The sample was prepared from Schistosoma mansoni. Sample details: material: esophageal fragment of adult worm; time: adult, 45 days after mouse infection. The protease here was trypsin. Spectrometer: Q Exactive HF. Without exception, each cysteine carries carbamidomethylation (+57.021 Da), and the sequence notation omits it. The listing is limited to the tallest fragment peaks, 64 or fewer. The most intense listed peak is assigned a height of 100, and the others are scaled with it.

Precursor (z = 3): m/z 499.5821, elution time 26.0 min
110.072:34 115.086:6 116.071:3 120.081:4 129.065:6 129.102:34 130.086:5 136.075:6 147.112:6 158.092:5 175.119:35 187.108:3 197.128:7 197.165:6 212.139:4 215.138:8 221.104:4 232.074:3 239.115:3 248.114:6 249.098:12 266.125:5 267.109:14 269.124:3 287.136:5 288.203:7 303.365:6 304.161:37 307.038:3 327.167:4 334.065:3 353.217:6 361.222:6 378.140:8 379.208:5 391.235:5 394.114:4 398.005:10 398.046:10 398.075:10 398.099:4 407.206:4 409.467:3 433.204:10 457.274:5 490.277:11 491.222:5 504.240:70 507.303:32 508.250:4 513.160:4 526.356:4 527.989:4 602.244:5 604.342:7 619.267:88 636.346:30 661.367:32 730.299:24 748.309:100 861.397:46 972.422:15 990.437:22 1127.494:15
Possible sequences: {"KIQHEIEDAEER": "confident"}
Mass error: -1.5 ppm
Intensity explained: 71%
Bonds covered: 9 of 11
Precursor neutral mass: 1495.724 Da
Residues whose order the peaks leave open: K1-Q3
Labelled peaks:
110.072 34 imm. H
115.086 6 unknown
116.071 3 unknown
120.081 4 unknown
129.065 6 unknown
129.102 34 unknown
130.086 5 unknown
136.075 6 unknown
147.112 6 unknown
158.092 5 y1-NH3
175.119 35 y1
187.108 3 unknown
197.128 7 unknown
197.165 6 unknown
212.139 4 unknown
215.138 8 unknown
221.104 4 unknown
232.074 3 unknown
239.115 3 HE-CO internal
248.114 6 unknown
249.098 12 HE-H2O internal
266.125 5 QH internal
267.109 14 HE internal
269.124 3 unknown
287.136 5 y2-NH3
288.203 7 unknown
303.365 6 unknown
304.161 37 y2
307.038 3 unknown
327.167 4 unknown
334.065 3 unknown
353.217 6 b3-NH3
361.222 6 unknown
378.140 8 unknown
379.208 5 IQH internal
391.235 5 unknown
394.114 4 unknown
398.005 10 unknown
398.046 10 unknown
398.075 10 unknown
398.099 4 unknown
407.206 4 unknown
409.467 3 unknown
433.204 10 y3
457.274 5 unknown
490.277 11 b4-NH3
491.222 5 unknown
504.240 70 y4
507.303 32 b4
508.250 4 IQHE internal
513.160 4 unknown
526.356 4 unknown
527.989 4 unknown
602.244 5 y5-NH3
604.342 7 unknown
619.267 88 y5
636.346 30 b5
661.367 32 unknown
730.299 24 y6-H2O
748.309 100 y6
861.397 46 y7
972.422 15 y8-H2O
990.437 22 y8
1127.494 15 y9